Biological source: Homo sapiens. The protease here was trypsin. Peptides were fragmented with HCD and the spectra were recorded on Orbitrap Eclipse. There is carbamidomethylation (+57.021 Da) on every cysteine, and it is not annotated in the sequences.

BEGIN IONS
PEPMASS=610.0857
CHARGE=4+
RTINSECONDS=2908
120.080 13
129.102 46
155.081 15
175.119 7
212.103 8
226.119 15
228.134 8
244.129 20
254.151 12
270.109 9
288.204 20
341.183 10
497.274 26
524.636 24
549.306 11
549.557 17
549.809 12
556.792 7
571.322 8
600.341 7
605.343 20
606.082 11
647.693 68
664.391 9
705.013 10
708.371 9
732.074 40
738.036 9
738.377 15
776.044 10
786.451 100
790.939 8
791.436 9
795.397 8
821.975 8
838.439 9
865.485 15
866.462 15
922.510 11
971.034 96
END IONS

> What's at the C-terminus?
R, that is, arginine.

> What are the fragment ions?
120.080 imm. F
155.081 PG internal
175.119 y1+
212.103 PN internal
226.119 b2-H2O+
244.129 b2+
254.151 PGV internal
270.109 DPG internal
288.204 y2+
341.183 b3+
497.274 b5+
524.636 y13+++
549.306 y20++++
549.557 y20++++ iso1
549.809 y20++++ iso2
600.341 y10++
647.693 y17+++
664.391 y11++
708.371 b7+
732.074 y20+++
786.451 y13++
795.397 b8+
821.975 y14++
865.485 y15++
922.510 y16++
971.034 y17++

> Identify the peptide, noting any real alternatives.
KDPGVPNSAPFKEALLREAELR (very high)